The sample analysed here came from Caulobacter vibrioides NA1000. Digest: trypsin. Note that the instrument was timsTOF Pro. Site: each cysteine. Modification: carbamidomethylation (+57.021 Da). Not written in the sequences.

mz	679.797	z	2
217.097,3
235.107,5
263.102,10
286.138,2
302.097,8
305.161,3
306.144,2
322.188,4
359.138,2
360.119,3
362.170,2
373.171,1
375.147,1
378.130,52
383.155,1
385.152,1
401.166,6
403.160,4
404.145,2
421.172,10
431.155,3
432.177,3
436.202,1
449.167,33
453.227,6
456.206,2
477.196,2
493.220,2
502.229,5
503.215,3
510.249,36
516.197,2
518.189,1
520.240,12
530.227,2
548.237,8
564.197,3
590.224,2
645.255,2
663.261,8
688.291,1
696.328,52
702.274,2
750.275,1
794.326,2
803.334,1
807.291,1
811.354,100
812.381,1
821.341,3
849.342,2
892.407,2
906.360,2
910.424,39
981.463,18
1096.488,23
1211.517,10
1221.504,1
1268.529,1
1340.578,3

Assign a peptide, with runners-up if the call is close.
FDDAVDWGMFR 99%

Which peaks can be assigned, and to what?
811.354	y6
378.130	b3
696.328	y5
910.424	y7
510.249	y4
449.167	b4
1096.488	y9
981.463	y8
520.240	a5
263.102	b2
1211.517	y10
421.172	a4
302.097	DDA internal
663.261	b6
548.237	b5
401.166	DDAV internal
453.227	y3
235.107	a2
322.188	y2
431.155	b4-H2O
305.161	y2-NH3
360.119	b3-H2O
821.341	a7
794.326	y6-NH3
530.227	b5-H2O
493.220	y4-NH3
645.255	b6-H2O
892.407	y7-H2O
849.342	b7
906.360	b8
359.138	DWG internal
286.138	DAV internal
436.202	y3-NH3
375.147	WGM internal

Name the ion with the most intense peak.
Peak m/z 811.354 -> y6: the last 6 residues (DWGMFR), charge 1+.

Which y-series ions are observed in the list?
y2, y3, y4, y5, y6, y7, y8, y9 and y10.

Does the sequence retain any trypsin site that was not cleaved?
No, none.